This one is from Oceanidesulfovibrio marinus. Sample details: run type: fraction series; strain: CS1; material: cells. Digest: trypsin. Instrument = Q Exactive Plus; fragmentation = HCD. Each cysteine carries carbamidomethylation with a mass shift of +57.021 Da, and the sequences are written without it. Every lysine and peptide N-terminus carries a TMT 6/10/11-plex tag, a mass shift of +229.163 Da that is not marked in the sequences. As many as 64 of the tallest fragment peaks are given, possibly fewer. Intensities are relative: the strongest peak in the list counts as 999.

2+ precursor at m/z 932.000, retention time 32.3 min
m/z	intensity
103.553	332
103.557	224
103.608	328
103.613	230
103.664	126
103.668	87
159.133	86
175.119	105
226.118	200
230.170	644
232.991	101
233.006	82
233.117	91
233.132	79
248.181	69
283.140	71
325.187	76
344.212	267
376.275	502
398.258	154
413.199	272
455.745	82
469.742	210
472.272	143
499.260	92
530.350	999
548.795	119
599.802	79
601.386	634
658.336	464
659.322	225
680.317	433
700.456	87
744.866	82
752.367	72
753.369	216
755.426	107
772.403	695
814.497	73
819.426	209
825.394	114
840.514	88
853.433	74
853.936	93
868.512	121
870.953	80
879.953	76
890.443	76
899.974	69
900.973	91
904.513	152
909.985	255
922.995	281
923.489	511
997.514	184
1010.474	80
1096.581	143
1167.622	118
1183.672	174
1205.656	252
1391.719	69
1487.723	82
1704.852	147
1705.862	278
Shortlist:
  NQADTLIYSTEK + a sodium ion in place of a proton (+21.982 Da) (site open) [long shot, 25%]
  something unlisted [likely, 75%]
Neutral mass: 1861.985 Da
Annotation:
103.553	332	?
103.557	224	?
103.608	328	?
103.613	230	?
103.664	126	?
103.668	87	?
159.133	86	?
175.119	105	?
226.118	200	?
230.170	644	cleaved tag
232.991	101	?
233.006	82	?
233.117	91	?
233.132	79	?
248.181	69	?
283.140	71	?
325.187	76	?
344.212	267	b(1)
376.275	502	y(1)
398.258	154	?
413.199	272	?
455.745	82	?
469.742	210	?
472.272	143	b(2)
499.260	92	?
530.350	999	?
548.795	119	?
599.802	79	?
601.386	634	?
658.336	464	b(4)
659.322	225	?
680.317	433	?
700.456	87	?
744.866	82	?
752.367	72	?
753.369	216	?
755.426	107	?
772.403	695	?
814.497	73	?
819.426	209	?
825.394	114	?
840.514	88	?
853.433	74	?
853.936	93	?
868.512	121	?
870.953	80	?
879.953	76	?
890.443	76	?
899.974	69	?
900.973	91	?
904.513	152	?
909.985	255	?
922.995	281	prec-H2O 2+
923.489	511	prec-NH3 2+
997.514	184	?
1010.474	80	?
1096.581	143	?
1167.622	118	?
1183.672	174	?
1205.656	252	y(8)
1391.719	69	y(10)
1487.723	82	b(11)
1704.852	147	?
1705.862	278	?